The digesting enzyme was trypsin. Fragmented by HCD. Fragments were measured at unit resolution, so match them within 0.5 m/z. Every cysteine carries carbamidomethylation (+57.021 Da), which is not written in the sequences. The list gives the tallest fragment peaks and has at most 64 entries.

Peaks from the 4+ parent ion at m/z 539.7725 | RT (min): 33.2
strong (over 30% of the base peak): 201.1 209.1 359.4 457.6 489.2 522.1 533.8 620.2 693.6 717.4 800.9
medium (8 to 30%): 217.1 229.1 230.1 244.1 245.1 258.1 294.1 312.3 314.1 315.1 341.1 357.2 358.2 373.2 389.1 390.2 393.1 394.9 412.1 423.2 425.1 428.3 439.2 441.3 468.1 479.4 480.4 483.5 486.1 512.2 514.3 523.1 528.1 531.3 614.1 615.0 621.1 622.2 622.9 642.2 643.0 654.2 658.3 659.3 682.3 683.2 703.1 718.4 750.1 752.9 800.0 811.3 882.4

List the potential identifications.
EPDDTPVRLTDEAPMVSKR (confident, 99%)

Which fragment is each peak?
209.1: b2-H2O+; 314.1: a3+; 359.4: y6++; 390.2: y3+; 394.9: y7++; 489.2: y4+; 512.2: b9++; 533.8: y14+++; 620.2: y5+ or b11++; 717.4: y6+; 718.4: y6+ iso1; 800.0: y14++; 882.4: a8+